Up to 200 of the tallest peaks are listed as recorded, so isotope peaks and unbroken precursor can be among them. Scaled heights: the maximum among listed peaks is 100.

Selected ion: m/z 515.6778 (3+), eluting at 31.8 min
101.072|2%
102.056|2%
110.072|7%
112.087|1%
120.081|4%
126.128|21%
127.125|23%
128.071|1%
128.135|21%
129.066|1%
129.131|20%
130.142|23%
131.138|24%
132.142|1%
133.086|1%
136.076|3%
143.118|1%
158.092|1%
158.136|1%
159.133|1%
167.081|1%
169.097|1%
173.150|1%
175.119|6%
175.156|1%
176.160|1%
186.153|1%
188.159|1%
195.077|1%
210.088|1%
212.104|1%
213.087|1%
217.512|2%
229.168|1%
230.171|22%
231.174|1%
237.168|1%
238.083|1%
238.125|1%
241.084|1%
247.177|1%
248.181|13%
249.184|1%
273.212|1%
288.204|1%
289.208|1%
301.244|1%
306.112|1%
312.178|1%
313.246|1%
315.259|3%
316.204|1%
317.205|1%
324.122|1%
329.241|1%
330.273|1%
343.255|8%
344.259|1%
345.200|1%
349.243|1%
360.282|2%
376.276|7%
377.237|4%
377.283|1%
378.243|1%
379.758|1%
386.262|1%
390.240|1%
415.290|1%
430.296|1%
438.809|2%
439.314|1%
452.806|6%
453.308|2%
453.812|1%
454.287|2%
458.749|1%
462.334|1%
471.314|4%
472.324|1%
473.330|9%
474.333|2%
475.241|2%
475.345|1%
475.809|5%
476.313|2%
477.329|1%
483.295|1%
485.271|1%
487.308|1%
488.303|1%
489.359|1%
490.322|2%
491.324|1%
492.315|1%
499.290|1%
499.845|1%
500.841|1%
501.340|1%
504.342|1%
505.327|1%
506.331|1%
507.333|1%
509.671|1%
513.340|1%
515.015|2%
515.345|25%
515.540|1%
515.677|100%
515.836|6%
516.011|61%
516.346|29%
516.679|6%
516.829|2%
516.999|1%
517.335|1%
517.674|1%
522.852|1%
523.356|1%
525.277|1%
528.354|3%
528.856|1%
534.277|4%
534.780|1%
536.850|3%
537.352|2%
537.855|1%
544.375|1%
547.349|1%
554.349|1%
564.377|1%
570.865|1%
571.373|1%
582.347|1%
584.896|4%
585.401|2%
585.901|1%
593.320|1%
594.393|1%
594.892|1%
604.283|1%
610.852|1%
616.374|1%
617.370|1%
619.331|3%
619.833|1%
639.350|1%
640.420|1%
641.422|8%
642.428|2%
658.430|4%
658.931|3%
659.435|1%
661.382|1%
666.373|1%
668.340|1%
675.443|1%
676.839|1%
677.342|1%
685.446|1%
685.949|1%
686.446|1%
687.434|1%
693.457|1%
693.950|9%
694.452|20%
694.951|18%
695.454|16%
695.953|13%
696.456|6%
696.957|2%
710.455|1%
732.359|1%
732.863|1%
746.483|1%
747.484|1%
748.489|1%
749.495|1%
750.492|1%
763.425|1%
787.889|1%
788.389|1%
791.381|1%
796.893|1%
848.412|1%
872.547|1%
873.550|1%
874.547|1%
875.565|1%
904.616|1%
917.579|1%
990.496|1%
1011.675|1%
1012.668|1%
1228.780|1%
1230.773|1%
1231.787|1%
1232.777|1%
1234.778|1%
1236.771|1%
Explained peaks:
120.081 → imm(F)
126.128 → reporter ion
127.125 → reporter ion
128.135 → reporter ion
129.131 → reporter ion
130.142 → reporter ion
131.138 → reporter ion
132.142 → reporter ion isotope
230.171 → cleaved tag
231.174 → cleaved tag isotope
237.168 → y2(2+)
349.243 → a1
376.276 → y1
377.237 → b1
377.283 → y1 isotope
378.243 → b1 isotope
452.806 → b4(2+)
453.308 → b4(2+) isotope
453.812 → b4(2+) 2nd isotope
462.334 → a2
473.330 → y2
474.333 → y2 isotope
490.322 → b2
491.324 → b2 isotope
499.845 → y5(2+)
501.340 → b5(2+)
509.671 → precursor-H2O(3+)
515.677 → precursor(3+)
516.011 → precursor(3+) isotope
516.346 → precursor(3+) 2nd isotope
516.679 → precursor(3+) 3rd isotope
528.354 → y6(2+)
528.856 → y6(2+) isotope
536.850 → b6(2+)
537.352 → b6(2+) isotope
537.855 → b6(2+) 2nd isotope
544.375 → y3
547.349 → b3
584.896 → y7(2+)
585.401 → y7(2+) isotope
585.901 → y7(2+) 2nd isotope
641.422 → y4
642.428 → y4 isotope
904.616 → b4
Peptide matches: {"(+229.16)-FIGK(+229.16)PAPK(+229.16)": 0.99}
Modifications: a TMT 6/10/11-plex tag on the N-terminus, a TMT 6/10/11-plex tag on K4 and a TMT 6/10/11-plex tag on K8; Theoretical neutral mass: 1544.0059 Da; Precursor error: +3.7 ppm; Explained intensity: 60%; Source protein: Iron-responsive element-binding protein 2 (Ireb2, Q62751); Position in protein: 808-815; Observed mass: 1544.012 Da; Order taken from the database: none

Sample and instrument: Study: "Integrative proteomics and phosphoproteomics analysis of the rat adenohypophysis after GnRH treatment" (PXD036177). Material from Rattus norvegicus was analysed. The proteins were cleaved with trypsin. Fragmentation: HCD; instrument: Q Exactive HF.